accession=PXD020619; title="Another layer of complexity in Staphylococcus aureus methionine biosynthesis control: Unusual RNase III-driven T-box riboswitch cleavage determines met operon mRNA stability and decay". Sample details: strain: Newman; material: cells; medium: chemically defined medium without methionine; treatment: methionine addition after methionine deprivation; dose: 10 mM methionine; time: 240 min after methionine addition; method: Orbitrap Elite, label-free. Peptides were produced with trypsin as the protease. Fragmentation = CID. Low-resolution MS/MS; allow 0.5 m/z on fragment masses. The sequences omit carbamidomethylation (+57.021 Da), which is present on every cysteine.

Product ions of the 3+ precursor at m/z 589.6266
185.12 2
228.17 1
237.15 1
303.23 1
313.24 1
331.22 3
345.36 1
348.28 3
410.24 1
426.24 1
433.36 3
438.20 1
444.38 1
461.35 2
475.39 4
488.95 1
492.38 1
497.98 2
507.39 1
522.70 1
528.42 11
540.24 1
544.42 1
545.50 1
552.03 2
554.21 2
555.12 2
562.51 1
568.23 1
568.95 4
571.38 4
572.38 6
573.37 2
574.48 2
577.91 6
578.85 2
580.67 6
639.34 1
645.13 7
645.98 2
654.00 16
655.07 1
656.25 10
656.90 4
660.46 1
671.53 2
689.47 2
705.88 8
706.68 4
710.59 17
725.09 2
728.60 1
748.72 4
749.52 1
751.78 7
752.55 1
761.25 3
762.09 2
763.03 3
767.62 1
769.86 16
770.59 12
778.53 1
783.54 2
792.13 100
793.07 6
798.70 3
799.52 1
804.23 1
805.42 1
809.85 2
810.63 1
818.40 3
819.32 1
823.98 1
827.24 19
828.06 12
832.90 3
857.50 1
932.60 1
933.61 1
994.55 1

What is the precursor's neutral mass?
Multiplying (m/z − 1.00728) by 3 gives a neutral mass of 1765.858 Da.

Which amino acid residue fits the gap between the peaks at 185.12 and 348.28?
It works out to 163.16, which fits tyrosine (Y) (residue mass 163.06).

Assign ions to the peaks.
{"y8^2": 497.98, "y9^2 +L": 554.21, "y11^2 +QA": 654.00, "y12^2 +L": 710.59, "y13^2 +Y": 792.13, "y13^3": 528.42, "y14^2 +A": 827.24, "b2 +LA": 185.12, "b3 +Y": 348.28, "y6-17": 761.25, "b5-18": 571.38, "b5-17": 572.38, "b5-17 iso1": 573.37, "y6-17 iso1": 762.09}

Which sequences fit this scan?
LAYLQALTDDYHESK (confidence 99%)

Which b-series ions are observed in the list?
b2 and b3.